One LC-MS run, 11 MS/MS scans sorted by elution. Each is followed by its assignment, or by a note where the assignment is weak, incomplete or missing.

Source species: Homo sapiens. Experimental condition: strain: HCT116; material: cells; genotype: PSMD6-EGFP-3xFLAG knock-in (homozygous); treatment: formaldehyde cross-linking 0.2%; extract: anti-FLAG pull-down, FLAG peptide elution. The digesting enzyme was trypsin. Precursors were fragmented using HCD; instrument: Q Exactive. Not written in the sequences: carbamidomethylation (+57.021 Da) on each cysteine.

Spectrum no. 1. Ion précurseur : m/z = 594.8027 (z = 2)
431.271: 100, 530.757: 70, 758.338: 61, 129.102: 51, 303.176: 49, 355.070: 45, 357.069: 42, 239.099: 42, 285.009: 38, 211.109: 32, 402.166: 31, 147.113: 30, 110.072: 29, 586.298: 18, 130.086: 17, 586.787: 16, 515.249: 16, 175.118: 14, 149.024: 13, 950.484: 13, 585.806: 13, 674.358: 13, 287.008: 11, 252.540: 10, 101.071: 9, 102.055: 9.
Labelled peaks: 147.11: y1, 431.27: y3, 674.36: y6, 402.17: b3, 515.25: b4, 758.34: b7, 129.10: y1-H2O, 130.09: y1-NH3, 211.11: a2, 101.07: immonium Q
Possible identities:
1. (+26)-PDYLGADQRK 0.85
PTMs: an acetaldehyde adduct on the N-terminus; Theoretical neutral mass: 1187.5935 Da; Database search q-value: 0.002; Precursor neutral mass: 1187.591 Da

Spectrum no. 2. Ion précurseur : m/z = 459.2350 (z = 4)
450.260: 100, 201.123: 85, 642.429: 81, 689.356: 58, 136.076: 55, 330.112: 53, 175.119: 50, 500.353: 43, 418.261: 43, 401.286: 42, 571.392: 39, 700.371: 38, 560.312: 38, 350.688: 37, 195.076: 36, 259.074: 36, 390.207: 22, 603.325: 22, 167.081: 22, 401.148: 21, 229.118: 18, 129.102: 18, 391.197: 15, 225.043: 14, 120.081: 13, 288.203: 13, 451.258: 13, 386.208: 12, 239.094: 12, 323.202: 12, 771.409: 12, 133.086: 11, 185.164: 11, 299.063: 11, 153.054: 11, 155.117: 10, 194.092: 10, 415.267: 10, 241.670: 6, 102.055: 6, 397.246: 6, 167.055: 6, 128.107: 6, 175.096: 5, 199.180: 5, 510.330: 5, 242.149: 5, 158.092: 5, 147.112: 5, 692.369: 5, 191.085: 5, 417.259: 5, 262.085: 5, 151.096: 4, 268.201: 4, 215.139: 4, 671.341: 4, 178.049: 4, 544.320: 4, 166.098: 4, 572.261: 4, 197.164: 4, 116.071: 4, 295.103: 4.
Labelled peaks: 175.12: y1, 417.26: y3, 603.33: y5, 700.37: y6, 350.69: y6^2, 771.41: y7, 386.21: y7^2, 268.20: b2, 397.25: b3, 510.33: b4, 158.09: y1-NH3, 572.26: y10-H2O^2, 102.06: immonium E, 136.08: immonium Y
Possible identities:
1. (+26)-LKEIYENM(ox)APGENKR 0.85
PTMs: an acetaldehyde adduct on the N-terminus and oxidation on M8; Theoretical neutral mass: 1832.9091 Da; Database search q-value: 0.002; Precursor neutral mass: 1832.911 Da

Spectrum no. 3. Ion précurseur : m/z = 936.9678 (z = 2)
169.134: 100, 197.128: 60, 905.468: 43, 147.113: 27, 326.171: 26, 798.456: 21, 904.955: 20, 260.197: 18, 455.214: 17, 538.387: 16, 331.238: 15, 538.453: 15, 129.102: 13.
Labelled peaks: 147.11: y1, 260.20: y2, 197.13: b2, 326.17: b3, 455.21: b4, 129.10: y1-H2O, 169.13: a2
Possible identities:
1. (+26)-AVEEEDKM(ox)TPEQLAIK 0.40
Precursor neutral mass: 1871.921 Da

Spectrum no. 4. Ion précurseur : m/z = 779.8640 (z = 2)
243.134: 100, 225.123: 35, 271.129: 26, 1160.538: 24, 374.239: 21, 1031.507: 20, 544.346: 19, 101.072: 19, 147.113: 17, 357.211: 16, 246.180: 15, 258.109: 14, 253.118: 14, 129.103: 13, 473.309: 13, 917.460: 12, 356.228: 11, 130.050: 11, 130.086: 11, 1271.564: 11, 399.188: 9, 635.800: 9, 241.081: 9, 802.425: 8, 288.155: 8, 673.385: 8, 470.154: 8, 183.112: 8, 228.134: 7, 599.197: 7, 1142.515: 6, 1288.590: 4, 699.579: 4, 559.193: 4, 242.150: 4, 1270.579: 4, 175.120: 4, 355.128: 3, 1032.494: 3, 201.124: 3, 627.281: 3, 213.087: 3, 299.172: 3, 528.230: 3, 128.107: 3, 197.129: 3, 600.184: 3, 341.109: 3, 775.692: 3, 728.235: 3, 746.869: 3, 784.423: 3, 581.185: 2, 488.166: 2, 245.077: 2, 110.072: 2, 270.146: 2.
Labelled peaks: 147.11: y1, 246.18: y2, 374.24: y3, 473.31: y4, 544.35: y5, 673.39: y6, 802.43: y7, 917.46: y8, 1031.51: y9, 1160.54: y10, 1288.59: y11, 271.13: b2, 399.19: b3, 528.23: b4, 129.10: y1-H2O, 130.09: y1-NH3, 356.23: y3-H2O, 357.21: y3-NH3, 784.42: y7-H2O, 1270.58: y11-H2O, 1271.56: y11-NH3, 635.80: y11-H2O^2, 253.12: b2-H2O, 130.05: a1, 243.13: a2, 228.13: internal VQ, 242.15: internal IQ, 245.08: internal DE, 258.11: internal QE, 299.17: internal AVQ, 488.17: internal ENDE, 101.07: immonium Q
Possible identities:
1. (ac)-DIQENDEEAVQVK 0.80
Precursor neutral mass: 1557.713 Da

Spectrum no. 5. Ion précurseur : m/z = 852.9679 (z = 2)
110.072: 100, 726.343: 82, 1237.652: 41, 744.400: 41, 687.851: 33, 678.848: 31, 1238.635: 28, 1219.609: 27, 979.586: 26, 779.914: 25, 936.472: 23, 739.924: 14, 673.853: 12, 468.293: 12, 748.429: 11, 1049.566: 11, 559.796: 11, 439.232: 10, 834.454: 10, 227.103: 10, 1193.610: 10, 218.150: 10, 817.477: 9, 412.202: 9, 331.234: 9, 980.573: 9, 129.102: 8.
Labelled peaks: 218.15: y2, 331.23: y3, 468.29: y4, 979.59: y9, 739.92: y13^2, 227.10: b2, 726.34: b6, 412.20: b7^2, 936.47: b8, 1049.57: b9, 1237.65: b11, 687.85: b12^2, 744.40: b13^2, 779.91: b14^2, 129.10: y1-H2O, 559.80: b10-H2O^2, 1219.61: b11-H2O, 678.85: b12-H2O^2, 439.23: internal ISTH, 110.07: immonium H
Possible identities:
1. (+26)-AELRDDPIISTHLAK 0.80
Precursor neutral mass: 1703.921 Da

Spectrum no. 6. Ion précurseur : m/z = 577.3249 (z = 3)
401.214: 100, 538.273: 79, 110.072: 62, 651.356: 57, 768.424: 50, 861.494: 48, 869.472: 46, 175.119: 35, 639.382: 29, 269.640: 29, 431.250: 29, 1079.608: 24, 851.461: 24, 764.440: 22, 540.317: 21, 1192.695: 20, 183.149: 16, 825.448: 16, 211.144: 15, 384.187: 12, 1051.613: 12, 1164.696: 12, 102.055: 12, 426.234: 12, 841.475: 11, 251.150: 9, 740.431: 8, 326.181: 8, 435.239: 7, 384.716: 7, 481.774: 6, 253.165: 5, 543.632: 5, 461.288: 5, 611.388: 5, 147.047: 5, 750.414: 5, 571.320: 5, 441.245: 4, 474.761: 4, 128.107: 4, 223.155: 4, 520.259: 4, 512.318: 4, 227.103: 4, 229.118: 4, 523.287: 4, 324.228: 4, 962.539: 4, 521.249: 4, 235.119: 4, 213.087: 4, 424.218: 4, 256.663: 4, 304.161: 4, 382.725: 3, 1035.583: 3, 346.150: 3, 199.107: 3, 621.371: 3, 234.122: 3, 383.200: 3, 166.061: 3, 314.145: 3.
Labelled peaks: 175.12: y1, 304.16: y2, 401.21: y3, 538.27: y4, 269.64: y4^2, 651.36: y5, 326.18: y5^2, 764.44: y6, 382.73: y6^2, 861.49: y7, 431.25: y7^2, 962.54: y8, 481.77: y8^2, 441.25: b3, 540.32: b4, 639.38: b5, 768.42: b6, 384.72: b6^2, 869.47: b7, 435.24: b7^2, 1079.61: b9, 1192.70: b10, 383.20: y3-H2O, 384.19: y3-NH3, 520.26: y4-H2O, 521.25: y4-NH3, 424.22: b3-NH3, 523.29: b4-NH3, 621.37: b5-H2O, 750.41: b6-H2O, 851.46: b7-H2O, 426.23: b7-H2O^2, 474.76: b8-H2O^2, 128.11: a1, 512.32: a4, 611.39: a5, 740.43: a6, 841.48: a7, 1051.61: a9, 1164.70: a10, 571.32: parent-H2O^3, 183.15: internal PL-CO, 199.11: internal TP, 211.14: internal PL, 223.16: internal LH-CO, 227.10: internal PE, 229.12: internal EV, 235.12: internal HP, 251.15: internal LH, 324.23: internal PLL, 461.29: internal PLLH, 102.06: immonium E, 110.07: immonium H
Possible identities:
1. (ac)-LREVVETPLLHPER 0.60
Precursor neutral mass: 1728.953 Da

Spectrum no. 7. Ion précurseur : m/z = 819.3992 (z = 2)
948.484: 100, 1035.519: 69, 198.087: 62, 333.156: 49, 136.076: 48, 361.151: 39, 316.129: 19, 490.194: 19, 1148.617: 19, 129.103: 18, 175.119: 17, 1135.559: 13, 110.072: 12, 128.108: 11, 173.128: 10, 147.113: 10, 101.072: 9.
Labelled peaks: 175.12: y1, 948.48: y9, 1035.52: y10, 1148.62: y11, 198.09: b2, 361.15: b3, 490.19: b4, 333.16: a3, 136.08: immonium Y
Possible identities:
1. (+26)-NGYELSPTAAANFTR 0.40
Precursor neutral mass: 1636.784 Da

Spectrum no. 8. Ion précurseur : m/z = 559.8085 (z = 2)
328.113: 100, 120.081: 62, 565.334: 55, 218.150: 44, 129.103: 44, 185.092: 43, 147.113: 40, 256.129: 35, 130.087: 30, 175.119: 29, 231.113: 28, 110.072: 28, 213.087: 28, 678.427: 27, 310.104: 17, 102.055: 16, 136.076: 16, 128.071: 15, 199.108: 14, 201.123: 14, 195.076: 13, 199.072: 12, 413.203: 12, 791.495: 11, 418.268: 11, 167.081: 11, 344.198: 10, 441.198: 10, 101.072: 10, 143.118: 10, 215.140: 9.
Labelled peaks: 147.11: y1, 218.15: y2, 418.27: y4, 565.33: y5, 791.50: y7, 213.09: b2, 328.11: b3, 441.20: b4, 129.10: y1-H2O, 130.09: y1-NH3, 201.12: y2-NH3, 195.08: b2-H2O, 310.10: b3-H2O, 128.07: a1, 185.09: a2, 413.20: a4, 102.06: immonium E, 120.08: immonium F
Possible identities:
1. (+26)-EGDLLFTVAK 0.85
PTMs: an acetaldehyde adduct on the N-terminus; Theoretical neutral mass: 1117.6019 Da; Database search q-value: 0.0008; Precursor neutral mass: 1117.602 Da

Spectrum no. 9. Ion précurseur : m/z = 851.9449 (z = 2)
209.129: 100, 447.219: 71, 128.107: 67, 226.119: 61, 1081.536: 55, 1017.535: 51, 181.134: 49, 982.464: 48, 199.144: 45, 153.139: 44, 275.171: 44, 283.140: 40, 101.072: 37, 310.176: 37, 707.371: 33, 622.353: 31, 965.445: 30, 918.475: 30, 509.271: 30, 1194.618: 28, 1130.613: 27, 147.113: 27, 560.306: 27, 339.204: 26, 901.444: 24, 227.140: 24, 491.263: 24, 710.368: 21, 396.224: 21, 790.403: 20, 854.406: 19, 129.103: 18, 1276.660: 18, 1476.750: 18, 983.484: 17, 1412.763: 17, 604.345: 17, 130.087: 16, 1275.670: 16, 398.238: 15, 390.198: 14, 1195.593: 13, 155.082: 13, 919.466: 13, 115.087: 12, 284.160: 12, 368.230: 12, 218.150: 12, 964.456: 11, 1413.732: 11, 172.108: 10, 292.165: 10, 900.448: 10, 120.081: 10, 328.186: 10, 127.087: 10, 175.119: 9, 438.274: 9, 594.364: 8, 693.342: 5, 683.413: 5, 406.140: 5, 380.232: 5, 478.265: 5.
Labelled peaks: 147.11: y1, 218.15: y2, 275.17: y3, 390.20: y4, 447.22: y5, 560.31: y6, 707.37: y7, 854.41: y8, 982.46: y9, 1081.54: y10, 1194.62: y11, 710.37: y13^2, 1476.75: y14, 227.14: b2, 284.16: b3, 509.27: b5, 622.35: b6, 129.10: y1-H2O, 130.09: y1-NH3, 964.46: y9-H2O, 965.45: y9-NH3, 1017.54: y10-CH4SO, 1130.61: y11-CH4SO, 209.13: b2-H2O, 491.26: b5-H2O, 604.35: b6-H2O, 128.11: a1, 199.14: a2, 594.36: a6, 127.09: internal GP-CO, 155.08: internal GP, 226.12: internal PQ, 283.14: internal GPQ, 339.20: internal PQL, 396.22: internal GPQL, 438.27: internal PQLV, 101.07: immonium Q, 120.08: immonium F
Possible identities:
1. (ac)-LAGPQLVQM(ox)FIGDGAK 0.65
Precursor neutral mass: 1701.875 Da

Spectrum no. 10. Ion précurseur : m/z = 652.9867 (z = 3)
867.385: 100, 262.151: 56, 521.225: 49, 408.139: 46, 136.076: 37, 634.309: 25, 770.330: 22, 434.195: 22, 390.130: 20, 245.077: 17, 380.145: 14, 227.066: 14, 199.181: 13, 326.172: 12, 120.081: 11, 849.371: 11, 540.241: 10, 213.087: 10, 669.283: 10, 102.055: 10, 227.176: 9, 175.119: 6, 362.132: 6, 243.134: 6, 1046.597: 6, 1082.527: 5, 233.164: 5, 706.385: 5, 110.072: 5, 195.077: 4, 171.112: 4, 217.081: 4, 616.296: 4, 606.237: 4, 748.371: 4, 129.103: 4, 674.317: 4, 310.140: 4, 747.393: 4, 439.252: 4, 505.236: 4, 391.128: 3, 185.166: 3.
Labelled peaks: 175.12: y1, 262.15: y2, 540.24: y4, 669.28: y5, 770.33: y6, 867.39: y7, 434.20: y7^2, 245.08: b2, 408.14: b3, 521.23: b4, 634.31: b5, 747.39: b6, 849.37: y7-H2O, 227.07: b2-H2O, 390.13: b3-H2O, 616.30: b5-H2O, 217.08: a2, 380.15: a3, 199.18: internal LI-CO, 227.18: internal LI, 243.13: internal LE, 606.24: internal PTEYD, 102.06: immonium E, 136.08: immonium Y
Possible identities:
1. (ac)-DSYLILETLPTEYDSR 0.90
PTMs: acetylation on the N-terminus; Theoretical neutral mass: 1955.9364 Da; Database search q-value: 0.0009; Precursor neutral mass: 1955.938 Da

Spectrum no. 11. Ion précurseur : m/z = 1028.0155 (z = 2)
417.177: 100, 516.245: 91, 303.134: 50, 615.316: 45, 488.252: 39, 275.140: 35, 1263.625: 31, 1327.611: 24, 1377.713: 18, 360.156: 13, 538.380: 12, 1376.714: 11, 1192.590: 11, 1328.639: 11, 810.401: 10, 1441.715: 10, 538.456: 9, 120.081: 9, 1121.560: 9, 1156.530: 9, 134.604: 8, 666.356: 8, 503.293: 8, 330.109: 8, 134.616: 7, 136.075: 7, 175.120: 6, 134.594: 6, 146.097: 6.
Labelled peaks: 175.12: y1, 503.29: y5, 666.36: y6, 810.40: y8, 303.13: b2, 360.16: b3, 417.18: b4, 516.25: b5, 615.32: b6, 1121.56: y11-CH4SO, 1192.59: y12-CH4SO, 1263.63: y13-CH4SO, 1376.71: y14-CH4SO, 146.10: a1, 275.14: a2, 488.25: a5, 120.08: immonium F, 136.08: immonium Y
Possible identities:
1. (+26)-FEGGVVIAADM(ox)LGSYGSLAR 0.90
PTMs: an acetaldehyde adduct on the N-terminus and oxidation on M11; Theoretical neutral mass: 2054.0143 Da; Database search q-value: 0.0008; Precursor neutral mass: 2054.016 Da